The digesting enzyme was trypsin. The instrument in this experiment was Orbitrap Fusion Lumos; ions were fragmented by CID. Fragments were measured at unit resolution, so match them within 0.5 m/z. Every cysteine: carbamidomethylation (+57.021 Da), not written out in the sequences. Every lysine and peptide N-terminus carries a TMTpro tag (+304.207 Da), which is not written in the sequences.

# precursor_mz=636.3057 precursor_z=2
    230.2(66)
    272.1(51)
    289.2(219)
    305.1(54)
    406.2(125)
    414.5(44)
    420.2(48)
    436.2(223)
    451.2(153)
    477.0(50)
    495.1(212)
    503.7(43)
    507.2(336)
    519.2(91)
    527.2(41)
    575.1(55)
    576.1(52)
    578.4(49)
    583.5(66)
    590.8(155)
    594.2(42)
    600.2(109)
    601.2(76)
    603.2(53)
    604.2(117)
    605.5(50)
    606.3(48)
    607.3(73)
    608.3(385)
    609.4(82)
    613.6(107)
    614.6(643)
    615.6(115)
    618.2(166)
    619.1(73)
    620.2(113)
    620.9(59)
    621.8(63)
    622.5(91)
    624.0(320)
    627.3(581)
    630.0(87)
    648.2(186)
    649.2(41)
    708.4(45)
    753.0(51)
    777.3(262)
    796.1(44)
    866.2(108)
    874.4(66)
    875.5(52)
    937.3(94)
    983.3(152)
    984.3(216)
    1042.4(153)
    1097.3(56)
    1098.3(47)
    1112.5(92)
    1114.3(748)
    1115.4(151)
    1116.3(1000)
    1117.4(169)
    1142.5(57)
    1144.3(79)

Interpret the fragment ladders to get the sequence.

The precursor sits at m/z 636.3057 with charge 2+, so the neutral mass is 1270.597 Da.

y ladder as read from the C-terminus, with water plus a proton (19.018) as the base:
y 495.1: +476.1 = a gap that this step does not resolve
y 624.0: +128.9 = E
y 753.0: +129.0 = E
y 866.2: +113.2 = L/I
Difference between MH+ and the last y ion: 405.4 = T with the terminal +304.21

b-ion ladder, read starting at the N-terminus, from a single proton (1.007):
b1 406.2: +405.2 = T with the terminal +304.21
b2 519.2: +113.0 = L/I
b3 648.2: +129.0 = E
b4 777.3: +129.1 = E
b5 937.3: +160.0 = C(+57.02)
b6 1097.3: +160.0 = C(+57.02)
Gap from the last b ion to MH+ - H2O: 156.3 = R

This spectrum was matched to TIEECCR, which has a computed mass of 1270.597 Da. Note that the steps do not separate L from I.

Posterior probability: 0.99
What each peak is: y3 = 495.1 | y4 = 624.0 | y5 = 753.0 | y6 = 866.2 | b1 = 406.2 | b2 = 519.2 | b3 = 648.2 | b4 = 777.3 | b5 = 937.3 | b6 = 1097.3 | y3-H2O = 477.0 | a3 = 620.2 | parent-H2O++ = 627.3 | b3 13C = 649.2 | b6 13C = 1098.3